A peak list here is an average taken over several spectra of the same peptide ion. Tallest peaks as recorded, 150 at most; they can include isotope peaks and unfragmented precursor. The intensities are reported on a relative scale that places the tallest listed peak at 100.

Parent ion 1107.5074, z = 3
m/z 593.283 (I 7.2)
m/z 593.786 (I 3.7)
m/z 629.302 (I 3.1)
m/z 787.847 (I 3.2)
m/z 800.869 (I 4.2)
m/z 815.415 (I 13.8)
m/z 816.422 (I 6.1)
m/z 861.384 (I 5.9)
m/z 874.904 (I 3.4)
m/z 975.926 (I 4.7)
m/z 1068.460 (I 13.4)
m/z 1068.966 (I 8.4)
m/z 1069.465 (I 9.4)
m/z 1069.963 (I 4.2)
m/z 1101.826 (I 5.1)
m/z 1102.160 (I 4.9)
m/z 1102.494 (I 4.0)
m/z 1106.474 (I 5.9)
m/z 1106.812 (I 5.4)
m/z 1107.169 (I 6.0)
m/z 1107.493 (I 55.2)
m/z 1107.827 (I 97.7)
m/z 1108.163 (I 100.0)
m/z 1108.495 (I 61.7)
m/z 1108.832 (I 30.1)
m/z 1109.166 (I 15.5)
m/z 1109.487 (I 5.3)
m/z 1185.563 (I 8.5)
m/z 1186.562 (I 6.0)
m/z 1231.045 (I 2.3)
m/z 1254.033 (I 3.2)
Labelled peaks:
815.415	y9+
1185.563	y13+
593.283	y13++
800.869	b14++
1068.460	b19++
1101.826	precursor-NH3+++
1107.493	precursor+++
593.786	y13++ iso1
816.422	y9+ iso1
1068.966	b19++ iso1
1069.465	b19++ iso2
1069.963	b19++ iso3
1102.160	precursor-NH3+++ iso1
1102.494	precursor-NH3+++ iso2
1107.827	precursor+++ iso1
1108.163	precursor+++ iso2
1108.495	precursor+++ iso3
1186.562	y13+ iso1
Possible identities:
* LYRPTDDPDLDDIAFSDDAPSDAPAGTAVDGK - possible, 60%
* something else - possible, 40%

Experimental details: The biological material was derived from Zea mays. For these spectra the fragmentation method was CID.